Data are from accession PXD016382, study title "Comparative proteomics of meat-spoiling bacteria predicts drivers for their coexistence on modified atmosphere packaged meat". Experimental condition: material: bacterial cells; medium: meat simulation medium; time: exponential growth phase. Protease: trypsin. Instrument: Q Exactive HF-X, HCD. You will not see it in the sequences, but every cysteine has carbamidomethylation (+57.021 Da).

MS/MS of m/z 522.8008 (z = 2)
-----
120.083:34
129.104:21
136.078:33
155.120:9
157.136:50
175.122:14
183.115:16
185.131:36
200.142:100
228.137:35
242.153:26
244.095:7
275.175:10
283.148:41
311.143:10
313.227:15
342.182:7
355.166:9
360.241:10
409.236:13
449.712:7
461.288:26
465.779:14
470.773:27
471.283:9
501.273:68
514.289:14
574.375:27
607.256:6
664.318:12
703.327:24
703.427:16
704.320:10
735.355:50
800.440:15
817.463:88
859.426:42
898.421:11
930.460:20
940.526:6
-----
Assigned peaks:
175.122 → y1
200.142 → a2
228.137 → b2
342.182 → b3
360.241 → y3
409.236 → y7^2
461.288 → y4
465.779 → y8^2
514.289 → prec-17^2
574.375 → y5
800.440 → y7-17
817.463 → y7
Likeliest peptide: NLNELTGKR (0.99)
Calculated mass: 1043.5724 Da
Mass error: +14.0 ppm
Explained intensity: 37%
Apparently also in the isolation window: LAGVSDPEQK (2+, m/z 522.28): b2 185.131, b3 242.153, y2 275.175, y4 501.273, y8 859.426, y9 930.460